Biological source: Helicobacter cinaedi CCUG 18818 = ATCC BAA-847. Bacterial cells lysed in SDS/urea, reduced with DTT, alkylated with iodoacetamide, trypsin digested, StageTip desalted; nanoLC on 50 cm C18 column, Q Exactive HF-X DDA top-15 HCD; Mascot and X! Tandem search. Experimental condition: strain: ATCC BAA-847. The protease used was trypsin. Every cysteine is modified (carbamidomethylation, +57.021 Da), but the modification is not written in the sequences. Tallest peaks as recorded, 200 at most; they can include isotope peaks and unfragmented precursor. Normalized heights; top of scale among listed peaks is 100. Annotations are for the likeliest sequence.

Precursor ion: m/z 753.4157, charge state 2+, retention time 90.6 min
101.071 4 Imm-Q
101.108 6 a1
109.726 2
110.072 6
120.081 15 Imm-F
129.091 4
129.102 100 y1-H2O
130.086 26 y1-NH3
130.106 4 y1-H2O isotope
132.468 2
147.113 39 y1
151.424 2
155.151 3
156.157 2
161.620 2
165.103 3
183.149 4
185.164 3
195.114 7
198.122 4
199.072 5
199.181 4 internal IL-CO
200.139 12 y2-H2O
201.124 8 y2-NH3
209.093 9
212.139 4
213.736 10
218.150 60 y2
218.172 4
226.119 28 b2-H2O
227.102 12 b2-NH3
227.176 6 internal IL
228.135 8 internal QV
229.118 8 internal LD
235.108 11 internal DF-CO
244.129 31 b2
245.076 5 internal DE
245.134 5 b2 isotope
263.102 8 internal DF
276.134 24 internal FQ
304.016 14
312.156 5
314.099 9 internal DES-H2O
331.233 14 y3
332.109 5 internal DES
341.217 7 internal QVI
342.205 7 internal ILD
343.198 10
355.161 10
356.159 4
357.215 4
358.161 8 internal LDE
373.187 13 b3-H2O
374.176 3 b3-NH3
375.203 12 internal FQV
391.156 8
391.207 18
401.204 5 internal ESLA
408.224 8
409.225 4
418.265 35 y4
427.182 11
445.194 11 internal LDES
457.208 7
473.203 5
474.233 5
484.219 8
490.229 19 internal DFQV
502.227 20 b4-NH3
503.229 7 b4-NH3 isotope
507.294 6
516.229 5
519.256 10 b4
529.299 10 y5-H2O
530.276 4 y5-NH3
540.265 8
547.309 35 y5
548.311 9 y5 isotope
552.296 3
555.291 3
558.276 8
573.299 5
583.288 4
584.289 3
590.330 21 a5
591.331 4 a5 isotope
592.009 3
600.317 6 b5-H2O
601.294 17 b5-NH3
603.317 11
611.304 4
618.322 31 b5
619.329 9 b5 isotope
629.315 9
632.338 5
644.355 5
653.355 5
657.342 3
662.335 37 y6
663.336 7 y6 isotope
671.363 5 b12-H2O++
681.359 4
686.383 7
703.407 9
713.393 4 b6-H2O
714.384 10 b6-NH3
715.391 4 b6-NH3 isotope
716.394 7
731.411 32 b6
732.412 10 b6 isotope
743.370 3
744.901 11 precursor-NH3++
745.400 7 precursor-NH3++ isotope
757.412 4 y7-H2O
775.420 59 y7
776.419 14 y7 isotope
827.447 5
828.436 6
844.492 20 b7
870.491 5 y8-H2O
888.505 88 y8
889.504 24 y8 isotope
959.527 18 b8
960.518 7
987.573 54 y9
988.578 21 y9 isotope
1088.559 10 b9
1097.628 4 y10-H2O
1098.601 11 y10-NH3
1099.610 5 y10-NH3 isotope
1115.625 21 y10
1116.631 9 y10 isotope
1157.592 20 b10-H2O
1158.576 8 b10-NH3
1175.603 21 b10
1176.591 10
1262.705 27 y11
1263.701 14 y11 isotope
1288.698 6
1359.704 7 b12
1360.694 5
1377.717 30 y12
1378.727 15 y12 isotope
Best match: KDFQVILDESLAK
Probability: 99%
Mods: none
Formula: C68H112N16O22
Theoretical neutral mass: 1504.8137 Da
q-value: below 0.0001
Precursor neutral mass: 1504.817 Da
Order taken from the database: none